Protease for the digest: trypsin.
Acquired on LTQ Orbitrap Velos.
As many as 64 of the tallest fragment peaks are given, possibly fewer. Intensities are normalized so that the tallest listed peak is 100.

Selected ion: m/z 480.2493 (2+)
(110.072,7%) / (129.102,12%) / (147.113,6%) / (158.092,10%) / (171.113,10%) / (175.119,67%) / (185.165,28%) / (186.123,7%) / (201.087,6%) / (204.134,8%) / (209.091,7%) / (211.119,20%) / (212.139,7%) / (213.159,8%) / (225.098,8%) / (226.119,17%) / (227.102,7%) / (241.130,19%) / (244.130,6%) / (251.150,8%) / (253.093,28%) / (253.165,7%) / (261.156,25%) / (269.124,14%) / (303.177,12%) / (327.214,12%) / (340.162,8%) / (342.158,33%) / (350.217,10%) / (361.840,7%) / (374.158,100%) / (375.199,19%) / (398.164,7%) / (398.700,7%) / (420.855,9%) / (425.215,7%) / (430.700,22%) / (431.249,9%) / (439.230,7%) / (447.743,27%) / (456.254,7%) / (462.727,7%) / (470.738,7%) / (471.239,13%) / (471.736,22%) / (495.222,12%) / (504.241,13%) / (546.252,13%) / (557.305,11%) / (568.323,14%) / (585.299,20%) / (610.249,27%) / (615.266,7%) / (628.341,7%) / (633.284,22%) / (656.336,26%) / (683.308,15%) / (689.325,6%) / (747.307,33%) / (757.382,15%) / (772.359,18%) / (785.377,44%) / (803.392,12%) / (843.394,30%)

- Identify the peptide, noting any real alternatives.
  VAREEAER
Probability correct: 99%
Competing matches: none found

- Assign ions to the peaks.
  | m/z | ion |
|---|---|
| 158.09 | y1-NH3 |
| 171.11 | b2 |
| 175.12 | y1 |
| 327.21 | b3 |
| 375.20 | y3 |
| 439.23 | b4-NH3 |
| 456.25 | b4 |
| 471.24 | prec-H2O^2 |
| 471.74 | prec-NH3^2 |
| 504.24 | y4 |
| 557.31 | a5 |
| 585.30 | b5 |
| 628.34 | a6 |
| 633.28 | y5 |
| 656.34 | b6 |
| 757.38 | a7 |
| 772.36 | y6-NH3 |
| 785.38 | b7 |
| 843.39 | y7-NH3 |

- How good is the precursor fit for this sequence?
  Theoretical m/z = 480.2489, thus error = +0.9 ppm.